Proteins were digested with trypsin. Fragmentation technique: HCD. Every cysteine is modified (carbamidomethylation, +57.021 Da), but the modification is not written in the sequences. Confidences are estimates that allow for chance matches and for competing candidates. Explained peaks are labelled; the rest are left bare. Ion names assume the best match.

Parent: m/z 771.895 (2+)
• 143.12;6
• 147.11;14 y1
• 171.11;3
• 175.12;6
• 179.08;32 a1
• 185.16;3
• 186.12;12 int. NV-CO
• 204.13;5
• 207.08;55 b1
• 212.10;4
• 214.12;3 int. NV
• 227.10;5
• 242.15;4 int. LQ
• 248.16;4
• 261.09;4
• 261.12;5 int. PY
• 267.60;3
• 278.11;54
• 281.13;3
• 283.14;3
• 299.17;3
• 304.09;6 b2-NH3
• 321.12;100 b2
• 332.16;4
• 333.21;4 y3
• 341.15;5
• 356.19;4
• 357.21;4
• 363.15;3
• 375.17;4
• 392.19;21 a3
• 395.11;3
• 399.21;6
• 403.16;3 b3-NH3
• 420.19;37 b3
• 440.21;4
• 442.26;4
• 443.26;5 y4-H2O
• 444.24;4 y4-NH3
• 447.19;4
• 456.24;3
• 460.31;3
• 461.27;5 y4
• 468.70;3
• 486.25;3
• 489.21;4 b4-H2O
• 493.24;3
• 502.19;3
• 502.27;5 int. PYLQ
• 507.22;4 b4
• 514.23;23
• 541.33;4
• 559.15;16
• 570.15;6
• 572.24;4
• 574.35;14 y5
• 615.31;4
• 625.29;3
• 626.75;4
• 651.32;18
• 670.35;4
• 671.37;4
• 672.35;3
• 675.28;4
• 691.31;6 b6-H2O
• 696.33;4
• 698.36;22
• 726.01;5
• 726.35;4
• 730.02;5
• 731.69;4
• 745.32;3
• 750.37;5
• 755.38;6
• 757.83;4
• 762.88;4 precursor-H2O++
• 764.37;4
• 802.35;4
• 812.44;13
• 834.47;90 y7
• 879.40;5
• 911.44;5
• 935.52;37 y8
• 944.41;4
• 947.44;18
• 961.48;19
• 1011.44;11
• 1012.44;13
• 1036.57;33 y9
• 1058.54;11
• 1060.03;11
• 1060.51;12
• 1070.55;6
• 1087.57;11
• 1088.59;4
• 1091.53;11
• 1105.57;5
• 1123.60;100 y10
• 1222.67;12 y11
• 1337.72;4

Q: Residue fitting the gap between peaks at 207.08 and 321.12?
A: The residue mass of asparagine (N) is 114.04, which matches the gap of 114.04.

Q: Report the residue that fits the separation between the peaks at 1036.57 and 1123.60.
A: A gap of 87.03 fits serine (S), residue mass 87.03.

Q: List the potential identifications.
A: [+43.0058]-YNVSTTPYLQSVK - high